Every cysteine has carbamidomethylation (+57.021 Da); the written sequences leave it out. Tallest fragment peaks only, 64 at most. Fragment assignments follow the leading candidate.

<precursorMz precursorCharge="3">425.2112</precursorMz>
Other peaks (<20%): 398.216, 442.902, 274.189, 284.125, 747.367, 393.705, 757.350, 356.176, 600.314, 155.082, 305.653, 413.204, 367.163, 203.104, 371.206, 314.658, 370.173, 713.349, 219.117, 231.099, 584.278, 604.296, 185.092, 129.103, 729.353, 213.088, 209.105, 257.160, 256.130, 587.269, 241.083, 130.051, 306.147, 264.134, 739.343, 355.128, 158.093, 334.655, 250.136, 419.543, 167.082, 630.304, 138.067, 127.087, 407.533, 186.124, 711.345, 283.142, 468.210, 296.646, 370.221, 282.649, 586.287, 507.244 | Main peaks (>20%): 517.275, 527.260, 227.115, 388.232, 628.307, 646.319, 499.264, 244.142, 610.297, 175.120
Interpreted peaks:
mz,ion
175.120,y1 +R
274.189,y2 +V
388.232,y3 +N
517.275,y4 +E
646.319,y5 +E
747.367,y6 +T
244.142,b2 +SR
398.216,b4 +PG
527.260,b5 +E
264.134,b5^2
628.307,b6 +T
314.658,b6^2
757.350,b7 +E
158.093,y1-NH3
257.160,y2-NH3
370.221,y3-H2O
371.206,y3-NH3
499.264,y4-H2O
250.136,y4-H2O^2
729.353,y6-H2O
227.115,b2-NH3
610.297,b6-H2O
305.653,b6-H2O^2
306.147,b6-NH3^2
739.343,b7-H2O
370.173,b7-H2O^2
600.314,a6
127.087,internal PG-CO
155.082,internal PG
203.104,internal ET-CO
213.088,internal ET-H2O
231.099,internal ET
284.125,internal PGE
Putative peptide: SRPGETEENVR - 0.99
Formula: C50H84N18O21
Calculated mass: 1272.6058 Da
Order not shown by the fragments: S1-R2, P3-G4

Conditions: Species: Homo sapiens. Fragmented using HCD.